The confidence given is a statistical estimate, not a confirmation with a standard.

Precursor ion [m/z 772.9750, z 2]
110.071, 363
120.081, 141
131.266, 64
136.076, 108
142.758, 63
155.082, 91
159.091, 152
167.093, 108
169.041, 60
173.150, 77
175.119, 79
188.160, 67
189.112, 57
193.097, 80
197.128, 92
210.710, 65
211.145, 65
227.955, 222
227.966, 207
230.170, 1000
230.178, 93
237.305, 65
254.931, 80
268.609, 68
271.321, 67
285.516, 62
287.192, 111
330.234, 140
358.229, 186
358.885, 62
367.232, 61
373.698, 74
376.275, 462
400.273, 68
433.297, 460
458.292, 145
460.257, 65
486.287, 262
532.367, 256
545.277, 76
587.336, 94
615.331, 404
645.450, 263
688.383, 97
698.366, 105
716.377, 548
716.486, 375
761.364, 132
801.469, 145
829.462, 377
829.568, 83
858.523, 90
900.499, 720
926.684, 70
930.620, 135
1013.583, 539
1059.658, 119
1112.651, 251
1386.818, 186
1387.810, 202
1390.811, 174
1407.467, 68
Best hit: [TMT6plex]-GAQETIALVGK[TMT6plex] 0.99
Matched intensity: 65%
Bonds covered: 10 of 10
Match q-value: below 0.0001
Protein: Granny smith, isoform F (grsm, A0A0C4FEI8)
Location: 391-401
Species: Drosophila melanogaster
Neutral mass: 1543.935 Da
Labelled peaks:
110.071, 363 unassigned
120.081, 141 unassigned
131.266, 64 unassigned
136.076, 108 unassigned
142.758, 63 unassigned
155.082, 91 unassigned
159.091, 152 unassigned
167.093, 108 unassigned
169.041, 60 unassigned
173.150, 77 unassigned
175.119, 79 unassigned
188.160, 67 unassigned
189.112, 57 unassigned
193.097, 80 unassigned
197.128, 92 unassigned
210.710, 65 unassigned
211.145, 65 unassigned
227.955, 222 unassigned
227.966, 207 unassigned
230.170, 1000 tag ion
230.178, 93 unassigned
237.305, 65 unassigned
254.931, 80 unassigned
268.609, 68 unassigned
271.321, 67 unassigned
285.516, 62 unassigned
287.192, 111 b1
330.234, 140 a2
358.229, 186 b2
358.885, 62 unassigned
367.232, 61 unassigned
373.698, 74 unassigned
376.275, 462 y1
400.273, 68 unassigned
433.297, 460 y2
458.292, 145 a3
460.257, 65 unassigned
486.287, 262 b3
532.367, 256 y3
545.277, 76 unassigned
587.336, 94 a4
615.331, 404 b4
645.450, 263 y4
688.383, 97 a5
698.366, 105 b5-H2O
716.377, 548 b5
716.486, 375 y5
761.364, 132 unassigned
801.469, 145 a6
829.462, 377 b6
829.568, 83 y6
858.523, 90 unassigned
900.499, 720 b7
926.684, 70 unassigned
930.620, 135 y7
1013.583, 539 b8
1059.658, 119 y8
1112.651, 251 b9
1386.818, 186 unassigned
1387.810, 202 unassigned
1390.811, 174 unassigned
1407.467, 68 unassigned

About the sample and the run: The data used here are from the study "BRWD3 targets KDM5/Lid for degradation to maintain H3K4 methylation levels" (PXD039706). Sample organism: Drosophila melanogaster. Conditions of this sample: material: embryos; time: 18-24 h after egg laying; extract: anti-HA immunoprecipitation; mixed conditions: BRWD3-HA IP and Oregon-R control IP, 3 replicates each. Cleavage enzyme: trypsin. Spectra were recorded on Orbitrap Fusion using HCD fragmentation.